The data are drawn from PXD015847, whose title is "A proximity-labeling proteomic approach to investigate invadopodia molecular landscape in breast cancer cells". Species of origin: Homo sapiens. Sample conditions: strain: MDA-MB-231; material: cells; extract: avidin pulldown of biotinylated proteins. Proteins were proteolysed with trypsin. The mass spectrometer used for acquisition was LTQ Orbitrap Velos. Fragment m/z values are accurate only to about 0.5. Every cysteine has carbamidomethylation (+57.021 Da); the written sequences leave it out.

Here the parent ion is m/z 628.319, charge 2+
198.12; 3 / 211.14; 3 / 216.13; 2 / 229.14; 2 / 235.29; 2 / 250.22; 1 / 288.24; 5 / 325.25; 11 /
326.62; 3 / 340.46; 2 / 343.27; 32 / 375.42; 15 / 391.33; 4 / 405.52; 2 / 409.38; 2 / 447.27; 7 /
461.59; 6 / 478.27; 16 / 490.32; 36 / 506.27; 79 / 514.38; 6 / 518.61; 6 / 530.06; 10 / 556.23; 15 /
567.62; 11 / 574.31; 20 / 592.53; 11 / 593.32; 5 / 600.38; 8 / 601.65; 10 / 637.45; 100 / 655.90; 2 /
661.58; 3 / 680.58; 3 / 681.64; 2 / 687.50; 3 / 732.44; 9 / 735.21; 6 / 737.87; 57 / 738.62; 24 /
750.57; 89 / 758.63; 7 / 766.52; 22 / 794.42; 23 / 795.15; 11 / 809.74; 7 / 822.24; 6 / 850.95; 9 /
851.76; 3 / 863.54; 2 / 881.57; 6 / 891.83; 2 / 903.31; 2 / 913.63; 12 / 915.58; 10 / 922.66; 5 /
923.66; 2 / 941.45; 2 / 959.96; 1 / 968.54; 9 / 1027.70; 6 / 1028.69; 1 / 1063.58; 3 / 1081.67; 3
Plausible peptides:
#1 [Formyl]-VTNYIFDSLR	90%
Calculated mass: 1254.6245 Da
Cleavages seen: 8 of 9
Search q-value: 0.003
From protein: TBC1 domain family member 15 (TBC1D15, Q8TC07)
Protein positions: 253-262
Residues whose order the peaks leave open: V1-T2
Fragment assignments: 288.24 is y2 | 375.42 is y3 | 490.32 is y4 | 637.45 is y5 | 750.57 is y6 | 913.63 is y7 | 1027.70 is y8 | 514.38 is y8++ | 229.14 is b2 | 343.27 is b3 | 506.27 is b4 | 766.52 is b6 | 881.57 is b7 | 968.54 is b8 | 1081.67 is b9 | 732.44 is y6-H2O | 211.14 is b2-H2O | 325.25 is b3-H2O | 863.54 is b7-H2O | 1063.58 is b9-H2O | 478.27 is a4 | 1028.69 is y8 13C